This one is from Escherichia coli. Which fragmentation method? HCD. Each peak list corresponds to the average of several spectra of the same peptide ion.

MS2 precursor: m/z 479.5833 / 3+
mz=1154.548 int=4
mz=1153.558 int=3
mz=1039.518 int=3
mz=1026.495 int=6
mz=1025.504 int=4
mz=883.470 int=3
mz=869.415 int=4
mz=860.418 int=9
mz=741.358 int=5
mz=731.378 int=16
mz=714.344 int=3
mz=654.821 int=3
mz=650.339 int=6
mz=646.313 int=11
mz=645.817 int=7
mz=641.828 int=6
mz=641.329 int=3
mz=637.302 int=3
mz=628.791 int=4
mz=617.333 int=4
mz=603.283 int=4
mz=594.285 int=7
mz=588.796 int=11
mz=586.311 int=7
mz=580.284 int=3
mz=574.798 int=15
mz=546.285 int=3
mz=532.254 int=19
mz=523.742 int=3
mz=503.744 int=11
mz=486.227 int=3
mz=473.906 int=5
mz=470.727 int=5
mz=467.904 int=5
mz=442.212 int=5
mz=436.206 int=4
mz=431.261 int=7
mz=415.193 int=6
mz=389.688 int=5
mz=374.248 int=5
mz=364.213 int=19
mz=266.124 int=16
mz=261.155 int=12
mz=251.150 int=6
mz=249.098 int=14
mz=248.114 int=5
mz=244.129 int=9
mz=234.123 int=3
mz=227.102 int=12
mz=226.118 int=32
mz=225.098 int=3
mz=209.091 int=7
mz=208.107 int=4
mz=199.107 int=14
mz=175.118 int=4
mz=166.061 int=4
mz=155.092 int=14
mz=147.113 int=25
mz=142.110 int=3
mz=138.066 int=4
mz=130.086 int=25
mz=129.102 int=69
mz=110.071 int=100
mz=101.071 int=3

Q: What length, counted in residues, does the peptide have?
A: Number of residues: 12.

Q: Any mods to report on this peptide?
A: None.

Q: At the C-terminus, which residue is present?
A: Lysine, symbol K.

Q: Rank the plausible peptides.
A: HQNQNRIDGLNK
Estimated probability: 99%

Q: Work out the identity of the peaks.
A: H immonium at 110.07 | y1-H2O at 129.10 | y1-NH3 at 130.09 | y1 at 147.11 | b9(2+) at 532.25 | b2 at 266.12 | b2-NH3 at 249.10 | y2 at 261.16 | b8(2+) at 503.74 | b10(2+) at 588.80 | b11(2+) M+1 at 646.31 | y2-NH3 at 244.13 | b11(2+) at 645.82 | y4 at 431.26 | y10(2+) at 586.31 | y11(2+) at 650.34 | y11-NH3(2+) at 641.83 | parent-NH3(3+) at 473.91 | b2-H2O at 248.11 | b6(2+) at 389.69 | b10-NH3(2+) at 580.28 | y11-H2O(2+) at 641.33 | y5 at 546.29 | Q immonium at 101.07 | b11-NH3(2+) at 637.30 | b9-NH3(2+) at 523.74

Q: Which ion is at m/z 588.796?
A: m/z: 588.796 | Ion: b10(2+) | Description: the first 10 residues (HQNQNRIDGL), charge 2+

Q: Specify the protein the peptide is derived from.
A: Protein YqjC (yqjC, P42616), residues 41 to 52.

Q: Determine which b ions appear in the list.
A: b2, b6, b8, b9, b10 and b11.

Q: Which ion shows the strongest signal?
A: m/z: 110.071 | Ion: H immonium | Description: the immonium ion of histidine